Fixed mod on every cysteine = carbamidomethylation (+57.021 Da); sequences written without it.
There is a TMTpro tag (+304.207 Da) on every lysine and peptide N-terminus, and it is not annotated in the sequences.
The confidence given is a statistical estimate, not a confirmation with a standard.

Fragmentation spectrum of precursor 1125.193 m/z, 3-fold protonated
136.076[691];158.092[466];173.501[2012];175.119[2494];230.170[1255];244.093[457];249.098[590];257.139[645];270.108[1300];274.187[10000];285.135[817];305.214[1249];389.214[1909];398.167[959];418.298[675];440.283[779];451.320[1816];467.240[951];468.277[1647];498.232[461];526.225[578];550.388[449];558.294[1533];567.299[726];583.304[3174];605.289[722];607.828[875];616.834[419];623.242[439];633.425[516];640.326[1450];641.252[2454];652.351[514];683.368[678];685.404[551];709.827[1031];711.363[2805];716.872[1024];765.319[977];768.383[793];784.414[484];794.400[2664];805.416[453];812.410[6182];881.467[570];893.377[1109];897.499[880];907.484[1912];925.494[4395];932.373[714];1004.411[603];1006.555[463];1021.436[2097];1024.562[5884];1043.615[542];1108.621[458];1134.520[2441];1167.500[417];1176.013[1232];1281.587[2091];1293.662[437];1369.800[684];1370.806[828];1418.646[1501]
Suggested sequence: YDGATIVPGDQGADYQHFIQQCTDDVR, 99%
Mods: only the fixed ones; Chemical formula: C139[13C]7H218N38[15N]2O50S; Calculated monoisotopic mass: 3372.5642 Da; Cleavages seen: 18 of 26; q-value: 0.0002; Source protein: Coactosin-like protein (Cotl1, B0BNA5); Protein positions: 31-57; Observed mass: 3372.557 Da
Fragment ions: {"136.076": "imm(Y)", "158.092": "y1-NH3", "175.119": "y1", "244.093": "DQ internal", "257.139": "HF-CO internal", "270.108": "PGD internal", "274.187": "y2", "285.135": "HF internal", "305.214": "intact tag", "389.214": "y3", "398.167": "PGDQ internal", "440.283": "a1", "468.277": "b1", "526.225": "PGDQGA internal", "583.304": "b2", "605.289": "y5", "640.326": "b3", "683.368": "a4", "709.827": "y11(2+)", "711.363": "b4", "765.319": "y6", "784.414": "a5", "794.400": "b5-H2O", "812.410": "b5", "893.377": "y7", "897.499": "a6", "907.484": "b6-H2O", "925.494": "b6", "1004.411": "y8-NH3", "1006.555": "b7-H2O", "1021.436": "y8", "1024.562": "b7", "1134.520": "y9", "1281.587": "y10", "1293.662": "b10", "1418.646": "y11"}

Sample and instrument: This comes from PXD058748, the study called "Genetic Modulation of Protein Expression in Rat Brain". The sample was taken from Rattus norvegicus. Sample details: material: whole brain. Protease for the digest: trypsin. Which instrument and fragmentation? Orbitrap Fusion and HCD.